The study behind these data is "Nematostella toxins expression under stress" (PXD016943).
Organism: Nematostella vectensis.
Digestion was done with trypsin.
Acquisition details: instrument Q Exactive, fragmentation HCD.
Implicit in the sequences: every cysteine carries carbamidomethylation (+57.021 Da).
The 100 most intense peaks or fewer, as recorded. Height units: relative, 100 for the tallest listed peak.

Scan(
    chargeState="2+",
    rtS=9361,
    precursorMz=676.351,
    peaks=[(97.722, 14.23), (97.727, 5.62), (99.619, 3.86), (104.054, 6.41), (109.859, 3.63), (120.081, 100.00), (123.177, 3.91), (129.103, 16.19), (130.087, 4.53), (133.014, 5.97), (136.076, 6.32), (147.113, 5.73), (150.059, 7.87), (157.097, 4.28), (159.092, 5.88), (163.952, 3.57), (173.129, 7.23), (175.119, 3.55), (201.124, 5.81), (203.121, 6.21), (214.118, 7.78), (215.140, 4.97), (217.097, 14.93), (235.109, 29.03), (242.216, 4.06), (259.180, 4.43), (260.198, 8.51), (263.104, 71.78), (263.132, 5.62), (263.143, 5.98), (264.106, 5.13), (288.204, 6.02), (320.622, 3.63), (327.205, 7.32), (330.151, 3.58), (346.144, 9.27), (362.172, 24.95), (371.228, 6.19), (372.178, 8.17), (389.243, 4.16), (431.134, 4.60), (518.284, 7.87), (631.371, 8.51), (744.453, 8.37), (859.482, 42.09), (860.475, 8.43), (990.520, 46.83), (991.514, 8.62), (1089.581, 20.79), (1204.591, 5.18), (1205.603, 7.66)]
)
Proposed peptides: {"FDVMDIIEELK": 0.99}
Mods: none
Elemental formula: C61H98N12O20S
Calculated mass: 1350.6741 Da
Matched intensity: 69%
Bonds covered: 9 of 10
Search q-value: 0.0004
Source protein: START domain-containing protein (NEMVEDRAFT_v1g240754, A7RUB3)
Specificity: one end was not made by the enzyme
Peak labels: y1 147.113; y2 260.198; y3 389.243; y4 518.284; y5 631.371; y6 744.453; y7 859.482; y8 990.520; y9 1089.581; b2 263.104; b3 362.172; y1-18 129.103; y1-17 130.087; y3-18 371.228; a2 235.109; internal-DVM 346.144; internal-IEE 372.178; Imm-M 104.054; Imm-F 120.081; b2 M+1 264.106